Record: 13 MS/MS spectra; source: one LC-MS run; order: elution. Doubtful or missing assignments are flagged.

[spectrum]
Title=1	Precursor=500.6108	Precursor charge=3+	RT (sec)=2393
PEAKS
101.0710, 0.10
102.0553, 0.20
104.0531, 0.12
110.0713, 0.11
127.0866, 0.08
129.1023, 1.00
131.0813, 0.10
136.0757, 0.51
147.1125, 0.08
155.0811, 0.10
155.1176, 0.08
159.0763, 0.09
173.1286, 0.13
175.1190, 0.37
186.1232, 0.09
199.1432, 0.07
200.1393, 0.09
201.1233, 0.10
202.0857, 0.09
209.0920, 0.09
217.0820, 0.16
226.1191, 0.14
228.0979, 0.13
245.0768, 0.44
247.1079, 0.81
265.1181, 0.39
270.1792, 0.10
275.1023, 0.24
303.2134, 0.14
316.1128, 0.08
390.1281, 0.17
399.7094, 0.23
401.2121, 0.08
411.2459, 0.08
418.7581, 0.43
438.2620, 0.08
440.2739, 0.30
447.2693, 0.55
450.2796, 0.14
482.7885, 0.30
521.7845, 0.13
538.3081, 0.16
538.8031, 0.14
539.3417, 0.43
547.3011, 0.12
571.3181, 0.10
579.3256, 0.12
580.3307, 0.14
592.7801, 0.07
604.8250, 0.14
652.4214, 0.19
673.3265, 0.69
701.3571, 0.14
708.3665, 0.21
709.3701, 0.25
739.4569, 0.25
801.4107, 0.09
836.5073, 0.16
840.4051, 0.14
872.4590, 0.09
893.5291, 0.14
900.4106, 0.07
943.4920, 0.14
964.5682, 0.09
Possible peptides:
1. ASSIAVVAKPSGEQR, 90%
PTMs: none
Cleavages seen: 6 of 14
From protein: RIIa domain-containing protein (DPMN_074189, A0A9D3YI53)
Labelled peaks:
101.0710 → immonium Q
102.0553 → immonium E
131.0813 → a2
159.0763 → b2
175.1190 → y1
228.0979 → b3-18
401.2121 → y7^2
571.3181 → y11^2
673.3265 → y6
872.4590 → y8

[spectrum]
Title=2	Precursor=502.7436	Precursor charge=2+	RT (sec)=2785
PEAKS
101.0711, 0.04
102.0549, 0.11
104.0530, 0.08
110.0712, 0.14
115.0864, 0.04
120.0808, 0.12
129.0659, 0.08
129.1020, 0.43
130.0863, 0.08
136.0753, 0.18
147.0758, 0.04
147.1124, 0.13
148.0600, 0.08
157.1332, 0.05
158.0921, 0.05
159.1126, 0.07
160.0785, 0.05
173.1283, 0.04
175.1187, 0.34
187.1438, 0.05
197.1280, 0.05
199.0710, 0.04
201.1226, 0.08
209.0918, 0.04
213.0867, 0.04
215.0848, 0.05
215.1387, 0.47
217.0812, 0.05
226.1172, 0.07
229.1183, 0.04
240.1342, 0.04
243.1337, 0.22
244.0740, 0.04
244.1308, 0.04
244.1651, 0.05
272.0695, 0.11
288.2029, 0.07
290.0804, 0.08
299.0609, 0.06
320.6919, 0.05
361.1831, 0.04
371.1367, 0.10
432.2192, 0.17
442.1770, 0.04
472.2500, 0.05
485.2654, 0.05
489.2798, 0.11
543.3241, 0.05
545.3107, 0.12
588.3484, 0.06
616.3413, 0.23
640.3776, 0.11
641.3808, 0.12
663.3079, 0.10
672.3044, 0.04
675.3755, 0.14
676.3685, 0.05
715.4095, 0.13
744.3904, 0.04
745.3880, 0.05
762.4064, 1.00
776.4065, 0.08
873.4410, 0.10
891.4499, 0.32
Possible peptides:
1. EC(cam)VAIAADR, 95%
PTMs: carbamidomethylation on C2
Cleavages seen: 5 of 8
From protein: Proteasome subunit beta (DPMN_057576, A0A9D4HEI1)
Labelled peaks:
102.0549 → a1
158.0921 → y1-17
175.1187 → y1
272.0695 → b2-18
290.0804 → b2
361.1831 → y3
371.1367 → b3-18
432.2192 → y4
442.1770 → b4-18
616.3413 → y6
715.4095 → y7

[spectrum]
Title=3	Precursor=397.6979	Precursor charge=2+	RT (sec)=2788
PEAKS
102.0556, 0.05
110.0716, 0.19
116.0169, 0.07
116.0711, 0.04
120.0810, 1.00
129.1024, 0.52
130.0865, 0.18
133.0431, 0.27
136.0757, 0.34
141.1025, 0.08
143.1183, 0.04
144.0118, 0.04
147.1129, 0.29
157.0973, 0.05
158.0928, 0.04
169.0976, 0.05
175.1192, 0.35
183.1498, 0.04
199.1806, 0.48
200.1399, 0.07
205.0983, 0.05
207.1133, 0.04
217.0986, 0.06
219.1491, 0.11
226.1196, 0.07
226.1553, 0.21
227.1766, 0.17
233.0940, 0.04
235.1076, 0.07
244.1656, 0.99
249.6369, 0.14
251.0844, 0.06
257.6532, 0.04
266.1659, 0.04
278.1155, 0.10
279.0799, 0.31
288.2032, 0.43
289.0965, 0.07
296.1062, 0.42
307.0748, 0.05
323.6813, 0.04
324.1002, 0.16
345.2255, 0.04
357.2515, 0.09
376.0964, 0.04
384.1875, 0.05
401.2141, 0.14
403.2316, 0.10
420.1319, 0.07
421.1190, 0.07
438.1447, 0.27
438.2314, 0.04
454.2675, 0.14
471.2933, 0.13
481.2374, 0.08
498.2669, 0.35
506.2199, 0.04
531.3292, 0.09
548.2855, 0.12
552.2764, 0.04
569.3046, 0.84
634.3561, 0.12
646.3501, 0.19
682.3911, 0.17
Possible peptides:
1. GGYC(cam)LPK, 60%
Labelled peaks:
129.1024 → y1-18
130.0865 → y1-17
133.0431 → immonium C(cam)
136.0757 → immonium Y
147.1129 → y1
226.1553 → y2-18
244.1656 → y2
278.1155 → b3
357.2515 → y3
420.1319 → b4-18
438.1447 → b4

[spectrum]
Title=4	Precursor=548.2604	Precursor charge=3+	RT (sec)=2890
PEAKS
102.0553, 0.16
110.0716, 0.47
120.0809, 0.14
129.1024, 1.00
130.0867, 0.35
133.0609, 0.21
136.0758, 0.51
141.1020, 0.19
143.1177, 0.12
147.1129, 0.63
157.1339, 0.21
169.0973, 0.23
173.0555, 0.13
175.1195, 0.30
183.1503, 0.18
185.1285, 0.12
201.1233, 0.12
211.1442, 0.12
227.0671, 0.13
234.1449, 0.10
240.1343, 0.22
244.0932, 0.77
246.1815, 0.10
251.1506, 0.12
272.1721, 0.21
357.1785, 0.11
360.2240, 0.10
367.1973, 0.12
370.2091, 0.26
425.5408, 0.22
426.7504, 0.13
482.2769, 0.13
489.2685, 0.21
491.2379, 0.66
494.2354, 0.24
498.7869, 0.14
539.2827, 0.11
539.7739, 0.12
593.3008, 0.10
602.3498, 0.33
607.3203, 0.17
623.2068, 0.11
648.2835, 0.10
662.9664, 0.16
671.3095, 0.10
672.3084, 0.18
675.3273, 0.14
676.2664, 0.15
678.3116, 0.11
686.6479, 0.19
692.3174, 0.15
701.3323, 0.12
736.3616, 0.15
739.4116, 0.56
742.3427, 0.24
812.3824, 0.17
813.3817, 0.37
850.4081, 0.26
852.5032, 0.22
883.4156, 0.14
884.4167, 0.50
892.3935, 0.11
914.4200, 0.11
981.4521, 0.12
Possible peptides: no confident match

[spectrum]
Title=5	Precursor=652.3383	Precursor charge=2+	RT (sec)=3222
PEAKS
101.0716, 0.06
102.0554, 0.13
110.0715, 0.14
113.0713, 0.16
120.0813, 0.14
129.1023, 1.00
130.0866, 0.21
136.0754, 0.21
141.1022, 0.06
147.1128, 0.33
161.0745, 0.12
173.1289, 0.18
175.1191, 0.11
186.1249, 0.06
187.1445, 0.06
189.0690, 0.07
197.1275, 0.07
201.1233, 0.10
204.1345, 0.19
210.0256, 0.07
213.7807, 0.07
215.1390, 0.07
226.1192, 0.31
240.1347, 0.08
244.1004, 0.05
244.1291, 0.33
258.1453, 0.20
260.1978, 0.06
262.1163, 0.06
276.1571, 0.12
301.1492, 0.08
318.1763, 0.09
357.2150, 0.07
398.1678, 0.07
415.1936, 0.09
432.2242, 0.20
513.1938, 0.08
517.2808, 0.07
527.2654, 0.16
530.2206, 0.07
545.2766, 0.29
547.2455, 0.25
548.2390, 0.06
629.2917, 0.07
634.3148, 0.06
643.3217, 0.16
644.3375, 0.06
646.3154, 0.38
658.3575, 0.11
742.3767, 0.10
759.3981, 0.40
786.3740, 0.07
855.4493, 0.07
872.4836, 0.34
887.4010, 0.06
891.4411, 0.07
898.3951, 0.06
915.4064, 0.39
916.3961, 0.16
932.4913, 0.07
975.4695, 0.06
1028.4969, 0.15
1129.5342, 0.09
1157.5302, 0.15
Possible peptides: no peptide assigned

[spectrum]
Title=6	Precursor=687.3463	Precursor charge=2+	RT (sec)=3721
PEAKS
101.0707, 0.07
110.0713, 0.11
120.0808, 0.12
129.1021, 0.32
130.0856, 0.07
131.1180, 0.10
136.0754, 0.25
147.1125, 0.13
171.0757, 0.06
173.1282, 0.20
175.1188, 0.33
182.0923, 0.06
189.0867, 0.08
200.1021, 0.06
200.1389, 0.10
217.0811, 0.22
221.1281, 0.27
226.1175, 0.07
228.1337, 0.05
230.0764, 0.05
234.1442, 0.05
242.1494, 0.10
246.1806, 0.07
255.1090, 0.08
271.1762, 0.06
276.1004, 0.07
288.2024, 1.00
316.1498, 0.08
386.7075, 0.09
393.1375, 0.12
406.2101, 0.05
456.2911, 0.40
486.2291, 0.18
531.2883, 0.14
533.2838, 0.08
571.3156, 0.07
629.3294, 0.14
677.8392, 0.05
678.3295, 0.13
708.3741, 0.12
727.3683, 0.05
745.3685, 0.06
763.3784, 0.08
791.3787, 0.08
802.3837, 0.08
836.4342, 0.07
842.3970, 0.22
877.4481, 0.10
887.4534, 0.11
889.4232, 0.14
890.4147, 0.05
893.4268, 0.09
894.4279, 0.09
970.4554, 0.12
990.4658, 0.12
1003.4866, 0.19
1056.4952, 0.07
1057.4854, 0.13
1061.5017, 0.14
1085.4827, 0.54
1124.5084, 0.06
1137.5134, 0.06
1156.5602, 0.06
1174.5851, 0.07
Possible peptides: no peptide assigned
Part of the spectrum fits: YNDFQHDPLAR/2 at m/z 688.32, with y1 175.1188, b3 393.1375, y4 456.2911, y5 571.3156, y6 708.3741, y7 836.4342

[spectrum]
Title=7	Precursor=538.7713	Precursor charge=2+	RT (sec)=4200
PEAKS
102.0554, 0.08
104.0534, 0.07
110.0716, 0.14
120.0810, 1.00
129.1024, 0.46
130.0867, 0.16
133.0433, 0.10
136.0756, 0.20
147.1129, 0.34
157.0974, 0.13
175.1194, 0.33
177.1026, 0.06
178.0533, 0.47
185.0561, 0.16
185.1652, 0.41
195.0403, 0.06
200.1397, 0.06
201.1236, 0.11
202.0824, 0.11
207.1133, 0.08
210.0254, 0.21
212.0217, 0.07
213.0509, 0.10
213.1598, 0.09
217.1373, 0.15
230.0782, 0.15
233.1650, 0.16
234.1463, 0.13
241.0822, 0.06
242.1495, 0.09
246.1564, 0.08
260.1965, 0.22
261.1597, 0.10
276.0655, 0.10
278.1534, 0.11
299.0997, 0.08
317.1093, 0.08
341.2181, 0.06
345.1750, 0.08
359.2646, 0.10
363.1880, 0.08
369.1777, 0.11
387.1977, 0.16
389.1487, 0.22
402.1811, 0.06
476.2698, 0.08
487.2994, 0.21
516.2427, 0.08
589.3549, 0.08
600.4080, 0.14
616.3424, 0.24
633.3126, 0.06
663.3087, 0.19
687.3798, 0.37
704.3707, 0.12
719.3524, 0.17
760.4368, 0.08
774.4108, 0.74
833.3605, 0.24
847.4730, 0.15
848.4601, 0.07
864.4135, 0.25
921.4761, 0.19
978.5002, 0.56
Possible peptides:
1. DNSC(cam)LQVLK, 95%
PTMs: carbamidomethylation on C4
Cleavages seen: 6 of 8
From protein: Uncharacterized protein (DPMN_149074, A0A9D4FAR2)
Labelled peaks:
129.1024 → y1-18
130.0867 → y1-17
133.0433 → immonium C(cam)
147.1129 → y1
202.0824 → a2
213.0509 → b2-17
230.0782 → b2
260.1965 → y2
299.0997 → b3-18
317.1093 → b3
359.2646 → y3
600.4080 → y5
760.4368 → y6
847.4730 → y7
Probable co-eluting peptide: IVC(cam)DLIESK/2 at m/z 538.78, with b2 213.1598, y2 234.1463, y3 363.1880, y4 476.2698, y5 589.3549, y7 864.4135

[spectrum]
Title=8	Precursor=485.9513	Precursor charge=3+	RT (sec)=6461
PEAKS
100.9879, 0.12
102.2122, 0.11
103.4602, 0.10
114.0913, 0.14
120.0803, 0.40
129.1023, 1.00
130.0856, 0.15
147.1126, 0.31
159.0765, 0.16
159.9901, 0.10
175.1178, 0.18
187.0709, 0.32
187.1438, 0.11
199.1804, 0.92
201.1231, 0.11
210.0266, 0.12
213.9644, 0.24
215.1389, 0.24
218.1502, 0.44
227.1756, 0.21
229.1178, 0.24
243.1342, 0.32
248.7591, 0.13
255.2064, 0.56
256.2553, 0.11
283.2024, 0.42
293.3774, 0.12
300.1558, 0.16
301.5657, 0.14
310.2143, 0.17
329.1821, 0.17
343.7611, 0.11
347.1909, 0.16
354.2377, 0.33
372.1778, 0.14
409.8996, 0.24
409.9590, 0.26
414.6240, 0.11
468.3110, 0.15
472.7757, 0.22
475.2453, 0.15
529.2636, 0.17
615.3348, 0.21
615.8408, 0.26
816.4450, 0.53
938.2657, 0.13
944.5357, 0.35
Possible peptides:
1. IIDAVKDLLQEAK, 98%
PTMs: none
Cleavages seen: 7 of 12
From protein: DNA sliding clamp PCNA (DPMN_027015, A0A9D4LUG0)
Labelled peaks:
129.1023 → y1-18
130.0856 → y1-17
147.1126 → y1
199.1804 → a2
201.1231 → y2-17
218.1502 → y2
227.1756 → b2
300.1558 → int IDA
329.1821 → y3-18
347.1909 → y3
472.7757 → y8^2
475.2453 → y4
615.3348 → y11^2
615.8408 → y11^2 isotope
816.4450 → y7
944.5357 → y8

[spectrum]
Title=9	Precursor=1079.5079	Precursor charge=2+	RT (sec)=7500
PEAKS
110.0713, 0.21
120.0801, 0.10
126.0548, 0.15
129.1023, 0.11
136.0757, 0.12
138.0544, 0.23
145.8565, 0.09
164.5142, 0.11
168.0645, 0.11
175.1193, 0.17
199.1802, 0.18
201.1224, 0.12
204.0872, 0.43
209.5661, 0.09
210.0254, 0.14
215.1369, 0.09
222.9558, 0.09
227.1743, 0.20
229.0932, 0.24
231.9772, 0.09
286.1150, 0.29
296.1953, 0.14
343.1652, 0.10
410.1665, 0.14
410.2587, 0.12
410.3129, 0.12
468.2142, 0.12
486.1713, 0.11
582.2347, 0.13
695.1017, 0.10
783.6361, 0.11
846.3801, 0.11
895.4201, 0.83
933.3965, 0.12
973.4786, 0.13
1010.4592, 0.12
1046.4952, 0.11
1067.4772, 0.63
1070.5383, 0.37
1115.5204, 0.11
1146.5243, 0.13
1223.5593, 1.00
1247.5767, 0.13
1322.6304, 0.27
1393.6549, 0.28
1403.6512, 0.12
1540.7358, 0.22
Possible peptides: no peptide assigned

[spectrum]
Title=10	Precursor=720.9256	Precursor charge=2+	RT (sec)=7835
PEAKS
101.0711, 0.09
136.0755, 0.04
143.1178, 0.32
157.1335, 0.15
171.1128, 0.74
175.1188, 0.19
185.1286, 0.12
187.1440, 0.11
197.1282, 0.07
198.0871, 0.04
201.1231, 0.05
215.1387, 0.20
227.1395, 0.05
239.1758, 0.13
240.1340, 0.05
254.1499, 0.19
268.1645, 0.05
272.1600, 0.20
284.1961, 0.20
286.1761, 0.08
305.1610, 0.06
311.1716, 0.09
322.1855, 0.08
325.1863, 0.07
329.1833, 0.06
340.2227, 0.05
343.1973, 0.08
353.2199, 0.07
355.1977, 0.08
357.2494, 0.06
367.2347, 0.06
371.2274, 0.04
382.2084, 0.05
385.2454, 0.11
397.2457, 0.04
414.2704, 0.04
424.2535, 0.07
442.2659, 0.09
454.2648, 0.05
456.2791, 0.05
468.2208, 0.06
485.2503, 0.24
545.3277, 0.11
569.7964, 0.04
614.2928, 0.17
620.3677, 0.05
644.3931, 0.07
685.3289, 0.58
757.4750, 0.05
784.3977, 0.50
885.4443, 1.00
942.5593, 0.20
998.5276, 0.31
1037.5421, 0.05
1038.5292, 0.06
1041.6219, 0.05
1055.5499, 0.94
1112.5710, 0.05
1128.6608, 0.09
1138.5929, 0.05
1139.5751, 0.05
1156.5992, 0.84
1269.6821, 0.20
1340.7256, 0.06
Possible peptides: unidentified
Part of the spectrum fits: VALTGLTVAEYFR/2 at m/z 720.40, with b2 171.1128, y1 175.1188, b3 284.1961, y2 322.1855, b4 385.2454, b5 442.2659, y3 485.2503, y4 614.2928, y5 685.3289, y6 784.3977, y7 885.4443, y8 998.5276, y9 1055.5499, y10 1156.5992, y11 1269.6821, y12 1340.7256

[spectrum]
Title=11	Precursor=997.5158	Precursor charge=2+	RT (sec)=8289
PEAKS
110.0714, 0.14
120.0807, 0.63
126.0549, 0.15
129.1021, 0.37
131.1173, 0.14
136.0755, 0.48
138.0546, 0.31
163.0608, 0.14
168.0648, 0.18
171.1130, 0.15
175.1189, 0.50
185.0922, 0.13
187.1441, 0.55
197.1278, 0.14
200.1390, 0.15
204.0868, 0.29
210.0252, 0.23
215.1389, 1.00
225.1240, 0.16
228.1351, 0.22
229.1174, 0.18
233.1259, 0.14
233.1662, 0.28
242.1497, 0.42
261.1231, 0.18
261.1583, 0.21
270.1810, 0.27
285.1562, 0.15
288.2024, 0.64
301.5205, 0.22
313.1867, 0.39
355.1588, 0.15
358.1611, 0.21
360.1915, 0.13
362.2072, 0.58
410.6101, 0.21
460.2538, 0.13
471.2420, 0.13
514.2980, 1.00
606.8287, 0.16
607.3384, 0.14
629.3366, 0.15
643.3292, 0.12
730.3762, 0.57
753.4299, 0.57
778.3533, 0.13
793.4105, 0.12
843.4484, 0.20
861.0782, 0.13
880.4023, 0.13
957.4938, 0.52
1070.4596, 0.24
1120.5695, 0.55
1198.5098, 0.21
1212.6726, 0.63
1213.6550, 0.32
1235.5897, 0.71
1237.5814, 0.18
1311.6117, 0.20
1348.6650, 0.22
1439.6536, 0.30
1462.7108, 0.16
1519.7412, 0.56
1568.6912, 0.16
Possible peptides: unknown

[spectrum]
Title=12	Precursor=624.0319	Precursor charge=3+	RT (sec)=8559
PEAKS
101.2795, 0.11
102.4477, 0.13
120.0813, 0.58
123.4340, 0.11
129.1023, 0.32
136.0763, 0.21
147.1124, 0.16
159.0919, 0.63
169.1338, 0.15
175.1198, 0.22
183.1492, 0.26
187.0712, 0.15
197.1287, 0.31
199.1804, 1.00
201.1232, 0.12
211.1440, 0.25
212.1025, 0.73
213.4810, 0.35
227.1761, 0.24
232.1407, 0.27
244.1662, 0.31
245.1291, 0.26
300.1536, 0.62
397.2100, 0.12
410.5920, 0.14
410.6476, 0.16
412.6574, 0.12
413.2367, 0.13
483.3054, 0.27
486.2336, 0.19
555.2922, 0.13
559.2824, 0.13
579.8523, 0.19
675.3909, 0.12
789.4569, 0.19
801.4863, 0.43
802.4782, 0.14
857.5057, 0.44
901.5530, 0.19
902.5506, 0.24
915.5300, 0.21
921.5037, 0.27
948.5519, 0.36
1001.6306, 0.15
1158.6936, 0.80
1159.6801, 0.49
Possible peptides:
1. ILGELWPLFGGTLTKPK, 90%
PTMs: none
Cleavages seen: 7 of 16
Labelled peaks:
120.0813 → immonium F
129.1023 → y1-18
147.1124 → y1
159.0919 → immonium W
199.1804 → a2
227.1761 → b2
244.1662 → y2
300.1536 → int LGE
413.2367 → b4
486.2336 → int GELW
579.8523 → y11^2
801.4863 → y8
948.5519 → y9
1158.6936 → y11

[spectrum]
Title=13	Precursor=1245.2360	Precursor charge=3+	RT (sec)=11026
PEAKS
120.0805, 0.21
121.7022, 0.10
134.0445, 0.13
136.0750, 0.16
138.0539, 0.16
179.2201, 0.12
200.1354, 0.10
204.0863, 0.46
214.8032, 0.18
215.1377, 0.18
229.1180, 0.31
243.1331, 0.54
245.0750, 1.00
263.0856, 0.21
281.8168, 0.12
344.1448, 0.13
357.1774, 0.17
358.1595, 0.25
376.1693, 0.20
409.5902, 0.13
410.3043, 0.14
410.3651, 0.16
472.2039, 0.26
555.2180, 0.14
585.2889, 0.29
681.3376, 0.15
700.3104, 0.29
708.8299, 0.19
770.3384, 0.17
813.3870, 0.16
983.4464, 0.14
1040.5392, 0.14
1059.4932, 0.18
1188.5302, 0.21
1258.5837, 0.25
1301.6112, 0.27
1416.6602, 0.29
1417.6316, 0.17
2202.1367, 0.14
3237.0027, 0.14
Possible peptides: unidentified

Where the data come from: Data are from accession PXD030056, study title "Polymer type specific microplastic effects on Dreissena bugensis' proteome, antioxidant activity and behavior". The sample originates from Dreissena rostriformis bugensis. Enzyme used for proteolysis: trypsin. Instrument | Q Exactive HF-X.